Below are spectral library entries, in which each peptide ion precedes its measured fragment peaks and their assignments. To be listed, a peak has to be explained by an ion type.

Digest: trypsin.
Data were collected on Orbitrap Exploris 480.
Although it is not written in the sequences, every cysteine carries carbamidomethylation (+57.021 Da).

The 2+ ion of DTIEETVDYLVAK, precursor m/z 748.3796
BEGIN PEAKS
    129.102(12) = y1-H2O+
    136.076(11) = imm Y
    147.113(13) = y1+
    187.144(6) = internal-TI-CO
    189.087(22) = a2+
    197.129(11) = internal-TI-H2O
    199.071(15) = b2-H2O+
    200.140(5) = y2-H2O+
    201.124(9) = y2-NH3+
    215.139(17) = internal-TI
    217.082(33) = b2+
    218.150(21) = y2+
    243.134(20) = internal-IE
    259.093(7) = internal-EE
    279.098(5) = internal-DY
    312.156(52) = b3-H2O+
    316.149(5) = internal-TVD
    317.218(22) = y3+
    330.166(11) = b3+
    378.165(6) = internal-VDY
    392.182(13) = internal-DYL
    430.302(16) = y4+
    441.198(17) = b4-H2O+
    459.208(10) = b4+
    479.215(6) = internal-TVDY
    491.250(13) = internal-VDYL
    593.365(29) = y5+
    708.392(39) = y6+
    807.461(31) = y7+
    908.506(66) = y8+
    1019.540(16) = y9-H2O+
    1037.546(100) = y9+
    1148.584(24) = y10-H2O+
    1166.594(95) = y10+
    1279.677(14) = y11+
END PEAKS
Confidence in the match: high

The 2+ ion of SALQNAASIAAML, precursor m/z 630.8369
BEGIN PEAKS
    132.102(24) = y1+
    159.077(14) = b2+
    263.143(78) = y2+
    272.160(19) = b3+
    343.198(10) = internal-AASI
    567.289(13) = b6-H2O+
    568.272(18) = b6-NH3+
    585.298(31) = b6+
    638.325(13) = b7-H2O+
    639.310(15) = b7-NH3+
    656.337(28) = b7+
    725.355(100) = b8-H2O+
    743.367(51) = b8+
    838.442(78) = b9-H2O+
    856.452(38) = b9+
    909.471(17) = b10-H2O+
    927.490(37) = b10+
END PEAKS
Confidence in the match: high